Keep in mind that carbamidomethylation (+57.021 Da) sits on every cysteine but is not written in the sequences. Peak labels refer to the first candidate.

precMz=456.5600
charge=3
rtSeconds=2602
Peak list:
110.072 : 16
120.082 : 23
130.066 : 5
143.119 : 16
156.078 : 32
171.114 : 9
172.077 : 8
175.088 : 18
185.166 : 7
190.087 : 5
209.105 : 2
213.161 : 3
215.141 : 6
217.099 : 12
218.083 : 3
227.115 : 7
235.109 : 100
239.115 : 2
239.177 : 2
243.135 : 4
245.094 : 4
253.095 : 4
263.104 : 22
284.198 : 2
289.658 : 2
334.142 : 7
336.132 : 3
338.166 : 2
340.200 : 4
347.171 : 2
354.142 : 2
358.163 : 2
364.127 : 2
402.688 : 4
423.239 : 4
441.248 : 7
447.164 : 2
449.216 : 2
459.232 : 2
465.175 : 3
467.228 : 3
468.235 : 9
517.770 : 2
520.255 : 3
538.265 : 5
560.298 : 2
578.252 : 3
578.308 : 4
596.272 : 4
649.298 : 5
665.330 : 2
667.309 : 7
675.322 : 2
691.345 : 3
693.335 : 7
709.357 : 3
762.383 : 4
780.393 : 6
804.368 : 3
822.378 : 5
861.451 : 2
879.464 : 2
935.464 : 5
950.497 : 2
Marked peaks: {"110.07": "imm H", "120.08": "imm F", "143.12": "internal-AV-CO", "156.08": "y_1+", "171.11": "internal-AV", "185.17": "internal-VL-CO", "209.11": "y_2-H2O+", "213.16": "internal-VL", "215.14": "internal-TL", "227.12": "y_2+", "235.11": "a_2+", "239.12": "internal-HT", "243.14": "internal-LE", "245.09": "b_2-H2O+", "253.10": "internal-DH", "263.10": "b_2+", "284.20": "internal-AVL", "289.66": "y_5++", "334.14": "b_3+", "336.13": "internal-DHT-H2O", "338.17": "y_6-H2O++", "340.20": "y_3+", "347.17": "y_6++", "354.14": "internal-DHT", "358.16": "internal-LED", "402.69": "y_7-H2O++", "423.24": "y_4-H2O+", "441.25": "y_4+", "459.23": "y_8-H2O++", "467.23": "internal-DHTL", "468.24": "y_8++", "517.77": "y_9++", "560.30": "y_5-H2O+", "578.31": "y_5+", "675.32": "y_6-H2O+", "693.34": "y_6+", "804.37": "y_7-H2O+", "822.38": "y_7+", "935.46": "y_8+"}
ID: DFAVLEDHTLAH
Estimated probability: 99%
Alternatives: nothing close
Elemental formula: C61H90N16O20
Error: +4.7 ppm
Protein: Coiled-coil domain-containing protein 50 (CCDC50, Q8IVM0)
Organism: Homo sapiens
Measured neutral mass: 1366.658 Da
Residues whose order the peaks leave open: D1-F2

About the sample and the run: The sample material stems from Homo sapiens. Fragmented using HCD.